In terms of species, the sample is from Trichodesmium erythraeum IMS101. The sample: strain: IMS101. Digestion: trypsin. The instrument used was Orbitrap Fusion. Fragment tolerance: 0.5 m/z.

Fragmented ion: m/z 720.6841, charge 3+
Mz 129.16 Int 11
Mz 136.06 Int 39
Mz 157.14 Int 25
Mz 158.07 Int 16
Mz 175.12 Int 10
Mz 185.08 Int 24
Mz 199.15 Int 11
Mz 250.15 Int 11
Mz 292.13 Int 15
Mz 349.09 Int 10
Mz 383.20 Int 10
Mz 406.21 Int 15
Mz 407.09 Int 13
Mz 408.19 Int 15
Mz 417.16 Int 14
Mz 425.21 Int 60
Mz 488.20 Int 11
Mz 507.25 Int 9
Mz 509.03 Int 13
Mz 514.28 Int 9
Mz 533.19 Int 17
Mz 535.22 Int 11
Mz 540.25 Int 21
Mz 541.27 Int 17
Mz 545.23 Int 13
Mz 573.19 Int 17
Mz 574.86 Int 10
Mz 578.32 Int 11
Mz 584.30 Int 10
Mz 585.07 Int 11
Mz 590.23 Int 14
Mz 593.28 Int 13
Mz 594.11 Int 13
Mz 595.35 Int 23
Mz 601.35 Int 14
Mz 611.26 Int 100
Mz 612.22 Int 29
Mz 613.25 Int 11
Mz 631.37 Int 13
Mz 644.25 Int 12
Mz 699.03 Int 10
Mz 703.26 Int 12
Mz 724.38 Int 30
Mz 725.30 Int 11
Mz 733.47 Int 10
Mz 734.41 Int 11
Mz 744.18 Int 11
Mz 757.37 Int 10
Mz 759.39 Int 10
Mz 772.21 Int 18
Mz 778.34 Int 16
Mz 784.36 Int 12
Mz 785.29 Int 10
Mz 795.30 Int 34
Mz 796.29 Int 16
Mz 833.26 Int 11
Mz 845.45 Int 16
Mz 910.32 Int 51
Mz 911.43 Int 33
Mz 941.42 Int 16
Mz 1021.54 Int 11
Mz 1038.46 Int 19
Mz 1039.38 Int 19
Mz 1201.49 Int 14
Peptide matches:
1. AIANYQLANYQDAIADYSR (near certain)
Elemental formula: C95H142N26O32
Monoisotopic mass: 2159.0283 Da
Bonds covered: 12 of 18
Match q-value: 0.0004
Source protein: Tetratricopeptide TPR_2 (Tery_3314, Q10ZA6)
Precursor neutral mass: 2159.030 Da
Order taken from the database: A1-I2, A3-Y5, Q6-A8, Y17-S18
Ions assigned:
ion	m/z
y_1	175.12
y_3	425.21
y_4	540.25
y_5	611.26
y_6	724.38
y_7	795.30
y_8	910.32
y_9	1038.46
y_10	1201.49
y_10(2+)	601.35
b_2	185.08
b_5	533.19
b_8	845.45
y_3-NH3	408.19
y_5-H2O	593.28
y_7-NH3	778.34
b_6-NH3	644.25
b_7-NH3	757.37
a_2 or y_1-H2O	157.14
immonium Y	136.06
y_5+i	612.22
y_6+i	725.30
y_7+i	796.29
y_8+i	911.43